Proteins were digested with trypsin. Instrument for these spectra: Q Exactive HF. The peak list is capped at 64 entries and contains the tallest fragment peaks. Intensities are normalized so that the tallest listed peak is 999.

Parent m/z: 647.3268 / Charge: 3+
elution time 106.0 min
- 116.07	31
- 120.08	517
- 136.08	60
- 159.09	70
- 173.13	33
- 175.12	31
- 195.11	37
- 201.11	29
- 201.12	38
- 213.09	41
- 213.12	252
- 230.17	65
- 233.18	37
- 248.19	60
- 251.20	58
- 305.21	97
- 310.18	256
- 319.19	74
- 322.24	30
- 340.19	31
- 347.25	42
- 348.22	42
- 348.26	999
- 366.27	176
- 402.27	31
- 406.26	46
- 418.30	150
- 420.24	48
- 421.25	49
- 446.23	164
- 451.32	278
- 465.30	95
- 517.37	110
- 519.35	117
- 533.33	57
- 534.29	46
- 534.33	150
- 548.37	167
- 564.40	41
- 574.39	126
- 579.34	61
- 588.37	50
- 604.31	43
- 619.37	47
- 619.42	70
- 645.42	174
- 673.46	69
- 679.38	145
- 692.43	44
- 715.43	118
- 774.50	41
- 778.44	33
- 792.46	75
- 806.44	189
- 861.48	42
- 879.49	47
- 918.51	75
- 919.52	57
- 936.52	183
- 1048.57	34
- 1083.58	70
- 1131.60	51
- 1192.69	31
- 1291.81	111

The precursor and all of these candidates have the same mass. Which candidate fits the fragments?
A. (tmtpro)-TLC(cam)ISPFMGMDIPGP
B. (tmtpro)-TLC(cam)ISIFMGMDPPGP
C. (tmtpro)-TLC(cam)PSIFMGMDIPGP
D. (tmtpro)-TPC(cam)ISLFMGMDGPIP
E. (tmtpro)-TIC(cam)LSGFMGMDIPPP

Choose E, (tmtpro)-TIC(cam)LSGFMGMDIPPP. The b and y ions that match come to 6 for A, 6 for B, 4 for C, 2 for D and 10 for E.

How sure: 0.99
Identified fragments:
m/z 116.07: y1
m/z 120.08: F immonium
m/z 195.11: y2-H2O
m/z 213.12: y2
m/z 305.21: intact tag
m/z 310.18: y3
m/z 406.26: b1
m/z 519.35: b2
m/z 679.38: b3
m/z 792.46: b4
m/z 861.48: b5-H2O
m/z 879.49: b5
m/z 918.51: b6-H2O
m/z 936.52: b6
m/z 1083.58: b7